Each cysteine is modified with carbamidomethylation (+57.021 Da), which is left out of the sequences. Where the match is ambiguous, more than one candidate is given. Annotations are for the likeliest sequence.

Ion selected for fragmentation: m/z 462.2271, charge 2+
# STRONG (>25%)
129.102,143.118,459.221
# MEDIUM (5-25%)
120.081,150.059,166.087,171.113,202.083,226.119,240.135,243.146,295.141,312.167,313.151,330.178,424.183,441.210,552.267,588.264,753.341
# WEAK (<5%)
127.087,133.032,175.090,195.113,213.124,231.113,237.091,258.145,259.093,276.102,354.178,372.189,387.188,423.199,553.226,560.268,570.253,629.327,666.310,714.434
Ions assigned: 120.081 is immonium F, 143.118 is a2+, 166.087 is y1+, 171.113 is b2+, 202.083 is internal SN, 240.135 is b3-H2O+, 243.146 is internal NK, 258.145 is b3+, 259.093 is internal EE, 312.167 is internal SNK-H2O, 330.178 is internal SNK, 354.178 is b4-H2O+, 372.189 is b4+, 387.188 is internal KEE, 459.221 is internal SNKE, 552.267 is y4+, 629.327 is b6+, 666.310 is y5+, 753.341 is y6+
Rank 1: AVSNKEEF (very strong)
Bonds covered: 5 of 7 | Protein match: Protein disulfide-isomerase (pdi-3, G5ED07) | Position in protein: 289-296 | Taxon: Caenorhabditis elegans | Precursor neutral mass: 922.440 Da | Stretches of unproven order: A1-V2, K5-E6

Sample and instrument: The analysed material came from Caenorhabditis elegans. Sample conditions: strain: syp-4::ha(ie29); gfp::cosa-1(meIs8); genotype: HA-tagged SYP-4, GFP-tagged COSA-1; material: meiotic nuclei from germline; time: young adult (48 hours after L1); medium: peptone-enriched nematode growth medium with E. coli OP50; treatment: bait: anti-HA antibody (SYP-4::HA); extract: anti-HA immunoprecipitation, in-gel digestion. The peptides result from digestion with chymotrypsin.